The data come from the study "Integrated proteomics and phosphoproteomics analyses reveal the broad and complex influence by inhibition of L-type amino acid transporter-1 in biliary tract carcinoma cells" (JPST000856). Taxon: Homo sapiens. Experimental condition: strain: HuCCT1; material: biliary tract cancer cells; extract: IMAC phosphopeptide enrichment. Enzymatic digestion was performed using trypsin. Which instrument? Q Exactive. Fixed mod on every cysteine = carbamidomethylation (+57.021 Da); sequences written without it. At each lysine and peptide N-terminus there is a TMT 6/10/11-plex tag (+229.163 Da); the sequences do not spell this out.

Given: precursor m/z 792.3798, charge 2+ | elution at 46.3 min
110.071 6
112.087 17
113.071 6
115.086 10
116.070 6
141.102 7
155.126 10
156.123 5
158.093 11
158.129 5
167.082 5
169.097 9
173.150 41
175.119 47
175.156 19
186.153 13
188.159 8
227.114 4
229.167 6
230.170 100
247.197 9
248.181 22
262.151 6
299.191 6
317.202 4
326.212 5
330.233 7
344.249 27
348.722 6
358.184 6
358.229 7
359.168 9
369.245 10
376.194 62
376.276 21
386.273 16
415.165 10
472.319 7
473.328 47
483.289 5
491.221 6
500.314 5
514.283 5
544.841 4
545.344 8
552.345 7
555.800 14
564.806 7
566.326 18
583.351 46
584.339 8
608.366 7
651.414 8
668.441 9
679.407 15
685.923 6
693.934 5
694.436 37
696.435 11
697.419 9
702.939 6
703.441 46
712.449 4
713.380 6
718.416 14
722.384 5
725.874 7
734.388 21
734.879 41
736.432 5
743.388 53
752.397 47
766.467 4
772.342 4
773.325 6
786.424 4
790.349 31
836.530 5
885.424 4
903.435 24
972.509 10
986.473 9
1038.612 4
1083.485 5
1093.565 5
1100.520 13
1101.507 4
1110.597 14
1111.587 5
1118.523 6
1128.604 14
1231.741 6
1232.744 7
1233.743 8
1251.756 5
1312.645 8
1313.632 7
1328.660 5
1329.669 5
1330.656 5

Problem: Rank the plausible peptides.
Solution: RNT[Phospho]LPAMDNSR (almost certain, 99%)

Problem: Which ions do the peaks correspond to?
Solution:
imm R-NH3	112.087
y1-NH3	158.093
y1	175.119
cleaved tag	230.170
y2	262.151
y3-H2O	358.184
y3-NH3	359.168
y3	376.194
b1	386.273
internal PAMD	415.165
a2	472.319
b2-NH3	483.289
y4	491.221
b2	500.314
b8-H3PO4++	555.800
b3-H3PO4	583.351
b4-H3PO4	696.435
p-H3PO4++	743.388
y7-H2O	772.342
y7-NH3	773.325
y7	790.349
y8-H2O	885.424
y8	903.435
y9-H3PO4	986.473
y10-H3PO4	1100.520
b8-H3PO4	1110.597

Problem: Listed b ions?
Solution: b1 and b2.

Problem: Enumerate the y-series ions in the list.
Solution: y1, y2, y3, y4, y7 and y8.

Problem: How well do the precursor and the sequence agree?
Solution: Taking 792.3818 as the calculated m/z, the error equals -2.5 ppm.

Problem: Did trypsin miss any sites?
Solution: Missed cleavage count: 1; located after R1.